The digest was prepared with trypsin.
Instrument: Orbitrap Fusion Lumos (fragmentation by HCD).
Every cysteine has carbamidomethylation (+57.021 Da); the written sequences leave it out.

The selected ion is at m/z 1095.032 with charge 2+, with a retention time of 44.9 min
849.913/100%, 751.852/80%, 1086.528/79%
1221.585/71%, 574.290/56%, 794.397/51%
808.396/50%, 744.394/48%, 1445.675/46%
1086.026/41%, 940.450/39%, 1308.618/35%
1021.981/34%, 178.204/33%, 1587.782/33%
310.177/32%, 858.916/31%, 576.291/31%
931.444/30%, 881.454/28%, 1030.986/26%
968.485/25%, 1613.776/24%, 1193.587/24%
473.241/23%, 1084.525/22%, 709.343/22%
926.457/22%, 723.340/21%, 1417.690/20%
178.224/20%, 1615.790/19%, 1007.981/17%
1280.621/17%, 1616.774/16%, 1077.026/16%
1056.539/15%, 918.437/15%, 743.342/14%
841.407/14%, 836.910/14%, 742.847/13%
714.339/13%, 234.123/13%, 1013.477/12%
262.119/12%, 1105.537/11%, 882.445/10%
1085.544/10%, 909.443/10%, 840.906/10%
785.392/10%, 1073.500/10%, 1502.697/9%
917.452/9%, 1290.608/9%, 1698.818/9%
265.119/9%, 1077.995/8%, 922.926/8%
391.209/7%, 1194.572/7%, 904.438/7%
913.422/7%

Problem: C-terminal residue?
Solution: Lysine, symbol K.

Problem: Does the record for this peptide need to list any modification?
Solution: No, none.

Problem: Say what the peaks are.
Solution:
y2 +YK: 310.177
y3 +Y: 473.241
y4 +T: 574.290
y6 +GI: 744.394
y7 +H: 881.454
y8 +S: 968.485
y9 +H: 1105.537
y13: 1613.776
b2 +NF: 262.119
b5 +ASR: 576.291
b9: 1084.525
b10 +H: 1221.585
b11 +S: 1308.618
b12 +H: 1445.675
b12^2: 723.340
b13 +G: 1502.697
b13^2: 751.852
b14 +I: 1615.790
b14^2: 808.396
b15^2 +T: 858.916
b16^2 +Y: 940.450
b17^2 +Y: 1021.981
b11-H2O: 1290.608
b12-H2O^2: 714.339
b13-H2O^2: 742.847
b13-NH3^2: 743.342
b15-H2O: 1698.818
b15-H2O^2: 849.913
b16-H2O^2: 931.444
b17-NH3^2: 1013.477
a2: 234.123
a10: 1193.587
a11: 1280.621
a14: 1587.782
precursor-H2O^2: 1086.026
precursor-NH3^2: 1086.528
int. YT: 265.119

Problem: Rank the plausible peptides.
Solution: NFASRPYTFHSHGITYYK [very high, 99%]

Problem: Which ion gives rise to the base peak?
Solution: Assignment for m/z 849.913: b15-H2O^2, i.e. the first 15 residues (NFASRPYTFHSHGIT), charge 2+ after loss of water.